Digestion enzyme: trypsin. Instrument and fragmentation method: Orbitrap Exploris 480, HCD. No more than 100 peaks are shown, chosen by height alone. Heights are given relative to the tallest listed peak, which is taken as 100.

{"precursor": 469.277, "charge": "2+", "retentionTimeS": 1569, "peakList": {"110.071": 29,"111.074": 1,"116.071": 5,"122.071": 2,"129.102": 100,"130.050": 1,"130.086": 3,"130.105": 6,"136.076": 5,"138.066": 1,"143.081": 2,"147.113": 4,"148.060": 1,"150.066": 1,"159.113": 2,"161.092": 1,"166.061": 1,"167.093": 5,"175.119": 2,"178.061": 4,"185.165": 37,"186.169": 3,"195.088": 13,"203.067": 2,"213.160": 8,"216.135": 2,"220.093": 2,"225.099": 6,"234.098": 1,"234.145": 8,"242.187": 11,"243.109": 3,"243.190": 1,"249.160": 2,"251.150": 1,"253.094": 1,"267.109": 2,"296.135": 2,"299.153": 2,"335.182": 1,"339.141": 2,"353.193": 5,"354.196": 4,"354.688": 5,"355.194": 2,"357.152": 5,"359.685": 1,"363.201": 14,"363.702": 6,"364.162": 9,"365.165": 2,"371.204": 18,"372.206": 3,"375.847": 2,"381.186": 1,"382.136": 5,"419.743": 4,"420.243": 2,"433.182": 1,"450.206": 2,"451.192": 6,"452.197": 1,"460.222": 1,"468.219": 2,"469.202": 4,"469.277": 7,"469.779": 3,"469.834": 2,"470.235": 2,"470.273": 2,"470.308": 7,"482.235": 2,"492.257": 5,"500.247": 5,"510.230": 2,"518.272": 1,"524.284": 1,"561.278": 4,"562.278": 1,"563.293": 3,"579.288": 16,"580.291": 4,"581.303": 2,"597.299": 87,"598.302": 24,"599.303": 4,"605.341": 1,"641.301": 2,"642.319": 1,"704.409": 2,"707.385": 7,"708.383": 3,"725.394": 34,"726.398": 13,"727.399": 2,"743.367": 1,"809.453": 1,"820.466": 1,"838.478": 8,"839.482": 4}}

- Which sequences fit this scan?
  VLKPEHSK (very high, 99%)

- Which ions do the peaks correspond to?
  110.071 imm H, 111.074 imm H M+1, 129.102 y1-H2O, 130.086 y1-NH3, 130.105 y1-H2O M+1, 147.113 y1, 185.165 a2, 186.169 a2 M+1, 213.160 b2, 216.135 y2-H2O, 225.099 int HS, 234.145 y2, 242.187 int LK, 243.190 int LK M+1, 267.109 int EH, 299.153 y5++, 353.193 y3-H2O, 354.688 y6-NH3++, 363.201 y6++, 363.702 y6++ M+1, 364.162 int PEH, 365.165 int PEH M+1, 371.204 y3, 372.206 y3 M+1, 419.743 y7++, 420.243 y7++ M+1, 451.192 int PEHS, 452.197 int PEHS M+1, 469.277 p++, 469.779 p++ M+1, 482.235 y4-H2O, 492.257 int KPEH, 500.247 y4, 579.288 y5-H2O, 580.291 y5-H2O M+1, 597.299 y5, 598.302 y5 M+1, 599.303 y5 M+2, 704.409 b6, 707.385 y6-H2O, 708.383 y6-H2O M+1, 725.394 y6, 726.398 y6 M+1, 727.399 y6 M+2, 820.466 y7-H2O, 838.478 y7, 839.482 y7 M+1

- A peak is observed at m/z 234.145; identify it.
  At m/z 234.145 the ion is y2, which denotes the last 2 residues (SK), charge 1+.

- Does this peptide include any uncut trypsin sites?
  No site was missed.